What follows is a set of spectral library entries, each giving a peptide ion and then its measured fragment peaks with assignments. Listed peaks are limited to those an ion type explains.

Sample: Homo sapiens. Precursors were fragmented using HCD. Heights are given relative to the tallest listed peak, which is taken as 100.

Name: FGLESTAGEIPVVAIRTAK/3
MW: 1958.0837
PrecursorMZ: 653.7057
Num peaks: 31
120.081 54 F immonium
129.103 25 y1-H2O
130.087 11 y1-NH3
143.118 11 int GL-CO
147.113 25 y1
169.133 13 int PV-CO
171.113 11 int GL
185.129 5 int AI
187.071 11 int GE
197.129 17 int PV
201.123 15 y2-NH3
205.098 29 b2
215.139 14 int LE-CO
243.134 15 int LE
296.198 6 int PVV
318.181 18 b3
447.220 4 b4
457.280 22 y4-H2O
477.809 63 y9^2+
588.382 6 y5
627.383 13 y12^2+
659.427 19 y6
662.899 12 y13^2+
713.428 6 y14^2+
756.945 30 y15^2+
758.499 25 y7
821.471 19 y16^2+
857.550 5 y8
871.494 11 b17^2+
954.611 100 y9
1253.748 5 y12
Certainty: near certain

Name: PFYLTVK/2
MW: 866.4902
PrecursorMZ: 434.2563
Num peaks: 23
120.082 7 F immonium
129.104 19 y1-H2O
130.087 22 y1-NH3
136.077 4 Y immonium
147.114 39 y1
217.135 92 a2
245.130 41 b2
246.183 14 y2
277.156 5 int YL
283.145 3 int FY-CO
311.141 13 int FY
347.231 29 y3
360.194 12 int YLT-H2O
378.205 12 int YLT
408.195 23 b3
442.304 3 y4-H2O
460.316 19 y4
521.280 7 b4
525.273 4 int FYLT
604.318 17 b5-H2O
622.330 4 b5
623.382 100 y5
770.449 94 y6
Certainty: near certain

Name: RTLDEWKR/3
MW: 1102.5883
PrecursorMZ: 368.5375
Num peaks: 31
112.088 3 R-NH3 immonium
157.109 2 y1-H2O
159.092 40 W immonium
175.120 41 y1
230.162 3 a2
236.638 13 y3-NH3^2+
240.146 1 b2-H2O
241.130 1 b2-NH3
245.079 1 int DE
245.151 36 y3^2+
258.157 15 b2
286.188 6 y2-NH3
300.667 53 y4-H2O^2+
303.215 44 y2
309.673 8 y4^2+
343.246 7 a3
354.214 1 b3-NH3
362.534 22 prec-H2O^3+
371.242 27 b3
469.243 8 b4-NH3
472.268 1 y3-NH3
474.252 6 y7^2+
486.269 100 b4
489.295 39 y3
587.317 12 a5
600.331 8 y4-H2O
615.312 44 b5
618.339 17 y4
733.363 11 y5
801.387 1 b6
846.454 1 y6
Certainty: near certain